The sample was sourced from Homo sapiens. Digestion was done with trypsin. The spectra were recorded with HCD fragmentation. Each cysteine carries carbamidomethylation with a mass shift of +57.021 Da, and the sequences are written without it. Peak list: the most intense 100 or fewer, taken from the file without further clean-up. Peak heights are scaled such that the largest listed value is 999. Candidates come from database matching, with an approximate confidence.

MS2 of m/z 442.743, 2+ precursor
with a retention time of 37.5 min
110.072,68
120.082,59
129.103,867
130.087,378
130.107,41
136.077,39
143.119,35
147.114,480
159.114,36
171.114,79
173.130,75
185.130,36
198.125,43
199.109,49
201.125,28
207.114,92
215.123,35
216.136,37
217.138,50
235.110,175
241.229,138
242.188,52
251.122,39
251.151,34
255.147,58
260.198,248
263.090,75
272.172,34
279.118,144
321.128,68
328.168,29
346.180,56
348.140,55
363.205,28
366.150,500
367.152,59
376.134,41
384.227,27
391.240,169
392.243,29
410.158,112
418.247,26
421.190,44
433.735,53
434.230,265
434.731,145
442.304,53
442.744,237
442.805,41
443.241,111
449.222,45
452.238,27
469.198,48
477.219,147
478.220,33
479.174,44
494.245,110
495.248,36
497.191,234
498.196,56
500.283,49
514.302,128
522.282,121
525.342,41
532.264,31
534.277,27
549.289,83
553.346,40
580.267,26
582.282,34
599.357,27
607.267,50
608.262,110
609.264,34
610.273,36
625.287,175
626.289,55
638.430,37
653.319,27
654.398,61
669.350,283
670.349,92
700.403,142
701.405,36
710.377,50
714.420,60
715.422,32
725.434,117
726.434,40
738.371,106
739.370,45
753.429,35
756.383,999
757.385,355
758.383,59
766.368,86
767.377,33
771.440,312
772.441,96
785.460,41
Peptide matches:
#1 KSFMMIK - 50%
#2 KSFMMLK - 50%
I/L variants: identical fragment masses.
Peak labels (top candidate):
imm(F): 120.082
y_1-H2O: 129.103
y_1-NH3: 130.087
y_1-H2O M+1: 130.107
y_1: 147.114
b_2-H2O: 198.125
b_2-NH3: 199.109
SF-CO internal: 207.114
b_2: 216.136
SF internal: 235.110
y_2-H2O: 242.188
FM-CO internal: 251.122
y_2: 260.198
MM internal: 263.090
FM internal: 279.118
b_3-NH3: 346.180
SFM-H2O internal: 348.140
b_3: 363.205
SFM internal: 366.150
SFM internal M+1: 367.152
y_3: 391.240
y_3 M+1: 392.243
FMM internal: 410.158
p-H2O^2+: 433.735
p-NH3^2+: 434.230
p-NH3^2+ M+1: 434.731
p^2+: 442.744
p^2+ M+1: 443.241
b_4-NH3: 477.219
b_4-NH3 M+1: 478.220
b_4: 494.245
b_4 M+1: 495.248
SFMM internal: 497.191
SFMM internal M+1: 498.196
y_4: 522.282
b_5-NH3: 608.262
b_5-NH3 M+1: 609.264
b_5: 625.287
b_5 M+1: 626.289
y_5: 669.350
y_5 M+1: 670.349
a_6: 710.377
b_6: 738.371
b_6 M+1: 739.370
y_6: 756.383
y_6 M+1: 757.385
y_6 M+2: 758.383